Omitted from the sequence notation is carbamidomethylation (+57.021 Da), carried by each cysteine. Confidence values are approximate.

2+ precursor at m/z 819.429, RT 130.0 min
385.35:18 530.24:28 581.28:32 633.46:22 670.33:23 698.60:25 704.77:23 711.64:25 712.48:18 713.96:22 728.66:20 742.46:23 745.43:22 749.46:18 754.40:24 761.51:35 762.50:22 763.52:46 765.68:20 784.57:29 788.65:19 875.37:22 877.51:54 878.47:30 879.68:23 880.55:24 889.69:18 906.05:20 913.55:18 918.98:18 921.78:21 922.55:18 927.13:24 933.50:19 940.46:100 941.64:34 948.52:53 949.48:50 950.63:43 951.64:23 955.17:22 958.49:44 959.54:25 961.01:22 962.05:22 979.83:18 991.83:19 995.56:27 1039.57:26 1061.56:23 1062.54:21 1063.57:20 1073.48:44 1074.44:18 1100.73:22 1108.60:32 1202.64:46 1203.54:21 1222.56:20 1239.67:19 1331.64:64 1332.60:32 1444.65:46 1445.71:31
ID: GK[Label:13C(6)15N(2)]IEEDSEVLMMIK[Label:13C(6)15N(2)]
Match confidence: 99%
Other possibilities: none
PTMs: a heavy SILAC label on K2 and a heavy SILAC label on K14
Share of listed intensity explained: 30%
Cleavages seen: 9 of 13
Protein: Protein CutA (CUTA, O60888)
Position in protein: 111-124
Protein's organism: Homo sapiens
Measured neutral mass: 1636.843 Da
Annotation:
385.35 18 ?
530.24 28 y4
581.28 32 ?
633.46 22 ?
670.33 23 ?
698.60 25 ?
704.77 23 ?
711.64 25 ?
712.48 18 ?
713.96 22 ?
728.66 20 ?
742.46 23 y6
745.43 22 ?
749.46 18 b7-18
754.40 24 ?
761.51 35 ?
762.50 22 ?
763.52 46 ?
765.68 20 ?
784.57 29 ?
788.65 19 ?
875.37 22 ?
877.51 54 ?
878.47 30 ?
879.68 23 ?
880.55 24 ?
889.69 18 ?
906.05 20 ?
913.55 18 ?
918.98 18 ?
921.78 21 ?
922.55 18 ?
927.13 24 ?
933.50 19 ?
940.46 100 ?
941.64 34 ?
948.52 53 ?
949.48 50 ?
950.63 43 ?
951.64 23 ?
955.17 22 ?
958.49 44 y8
959.54 25 y8 13C
961.01 22 ?
962.05 22 ?
979.83 18 ?
991.83 19 ?
995.56 27 b9
1039.57 26 ?
1061.56 23 ?
1062.54 21 ?
1063.57 20 ?
1073.48 44 y9
1074.44 18 y9 13C
1100.73 22 ?
1108.60 32 b10
1202.64 46 y10
1203.54 21 y10 13C
1222.56 20 b11-17
1239.67 19 b11
1331.64 64 y11
1332.60 32 y11 13C
1444.65 46 y12
1445.71 31 y12 13C

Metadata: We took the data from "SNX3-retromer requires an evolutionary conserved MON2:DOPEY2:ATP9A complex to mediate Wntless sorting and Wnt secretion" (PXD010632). Origin (species): Homo sapiens. Conditions of this sample: strain: RPE-1; material: cell lysate; extract: GFP nanotrap immunoprecipitation; silac channels: GFP (light), GFP-SNX3 (medium), GFP-SNX12 (heavy). Digestion of the proteins employed trypsin. Acquisition: CID on LTQ Orbitrap Velos. MS2 resolution: low (0.5 m/z tolerance).